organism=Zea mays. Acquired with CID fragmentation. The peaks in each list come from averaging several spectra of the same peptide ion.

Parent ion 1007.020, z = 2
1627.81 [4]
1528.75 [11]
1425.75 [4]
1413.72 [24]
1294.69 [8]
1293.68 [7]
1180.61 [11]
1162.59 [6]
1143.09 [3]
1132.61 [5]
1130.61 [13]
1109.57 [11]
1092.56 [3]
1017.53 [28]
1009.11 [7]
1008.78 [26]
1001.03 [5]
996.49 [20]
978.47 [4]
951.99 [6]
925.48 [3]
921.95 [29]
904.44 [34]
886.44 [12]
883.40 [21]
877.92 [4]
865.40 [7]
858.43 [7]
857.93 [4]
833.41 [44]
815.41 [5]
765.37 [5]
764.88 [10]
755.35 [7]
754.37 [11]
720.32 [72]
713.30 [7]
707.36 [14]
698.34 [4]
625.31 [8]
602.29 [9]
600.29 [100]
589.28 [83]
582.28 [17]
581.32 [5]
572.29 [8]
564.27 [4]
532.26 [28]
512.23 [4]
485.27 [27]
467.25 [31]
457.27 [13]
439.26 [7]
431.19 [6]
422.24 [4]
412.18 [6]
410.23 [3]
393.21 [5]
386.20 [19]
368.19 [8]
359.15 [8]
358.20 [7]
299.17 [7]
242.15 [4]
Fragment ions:
242.15: b3
299.17: b4
358.20: a5
359.15: int. GSVD
368.19: b5-18
386.20: b5
457.27: a6
467.25: b6-18
485.27: b6
532.26: y6
572.29: a7
581.32: int. PGEILA
582.28: b7-18
589.28: y7
600.29: b7
707.36: y15^2
720.32: y8
754.37: b9
764.88: y16^2
765.37: y16^2 iso1
833.41: y9
857.93: y18^2
858.43: y18^2 iso1
865.40: b10-18
877.92: y19-17^2
883.40: b10
886.44: y19^2
904.44: y10
921.95: y20^2
996.49: b11
1017.53: y11
1109.57: b12
1130.61: y12
1162.59: b13-18
1180.61: b13
1293.68: b14
1294.69: b14 iso1
1413.72: y15
1528.75: y16
1627.81: y17
Possible sequences:
#1 GIAGSVDPGEILALMGPSGSGK (prob. 99%)
Formula: C86H145N23O30S
Bonds covered: 14 of 21
Order not shown by the fragments: G1-I2, P8-G9, P17-K22